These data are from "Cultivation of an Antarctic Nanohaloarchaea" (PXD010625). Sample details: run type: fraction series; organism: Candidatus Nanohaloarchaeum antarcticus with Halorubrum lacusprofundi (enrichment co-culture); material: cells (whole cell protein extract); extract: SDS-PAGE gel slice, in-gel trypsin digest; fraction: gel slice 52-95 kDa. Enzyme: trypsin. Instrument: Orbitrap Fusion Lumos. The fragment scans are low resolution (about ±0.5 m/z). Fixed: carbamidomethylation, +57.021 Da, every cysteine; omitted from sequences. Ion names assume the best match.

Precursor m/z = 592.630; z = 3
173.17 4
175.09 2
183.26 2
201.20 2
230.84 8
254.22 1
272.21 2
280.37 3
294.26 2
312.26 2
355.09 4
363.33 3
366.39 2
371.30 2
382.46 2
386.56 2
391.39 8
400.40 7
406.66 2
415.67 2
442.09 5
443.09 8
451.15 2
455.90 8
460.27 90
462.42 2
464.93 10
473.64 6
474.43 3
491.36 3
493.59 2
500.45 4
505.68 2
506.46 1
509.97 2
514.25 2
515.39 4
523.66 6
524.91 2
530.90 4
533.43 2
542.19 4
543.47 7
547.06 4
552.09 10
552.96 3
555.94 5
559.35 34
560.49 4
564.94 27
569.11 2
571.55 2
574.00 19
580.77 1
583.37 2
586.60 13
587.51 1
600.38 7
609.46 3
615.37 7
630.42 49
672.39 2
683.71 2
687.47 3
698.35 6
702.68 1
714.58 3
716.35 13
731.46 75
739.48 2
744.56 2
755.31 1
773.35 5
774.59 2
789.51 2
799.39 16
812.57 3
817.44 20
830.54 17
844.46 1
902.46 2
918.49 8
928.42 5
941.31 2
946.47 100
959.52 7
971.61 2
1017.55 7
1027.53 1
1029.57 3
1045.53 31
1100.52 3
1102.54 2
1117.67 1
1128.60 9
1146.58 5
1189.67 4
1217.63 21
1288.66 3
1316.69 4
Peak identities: 363.33 y3 +STR, 460.27 y4 +P, 230.84 y4^2+, 559.35 y5 +V, 280.37 y5^2+, 630.42 y6 +A, 731.46 y7 +T, 830.54 y8 +V, 959.52 y9 +E, 530.90 y10^2+ +T, 500.45 b4, 615.37 b5 +D, 716.35 b6 +T, 817.44 b7 +T, 946.47 b8 +E, 1045.53 b9 +V, 1146.58 b10 +T, 574.00 b10^2+, 1217.63 b11 +A, 609.46 b11^2+, 1316.69 b12 +V, 799.39 b7-H2O, 928.42 b8-H2O, 464.93 b8-H2O^2+, 1128.60 b10-H2O, 564.94 b10-H2O^2+, 600.38 b11-H2O^2+, 918.49 a8, 586.60 parent-H2O^3+, 560.49 y5 13C
Shortlist:
- VRDEDTTEVTAVPSTR - 98%
Mods: none; Share of listed intensity explained: 74%; Bonds covered: 10 of 15; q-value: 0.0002; Stretches of unproven order: V1-E4, S14-R16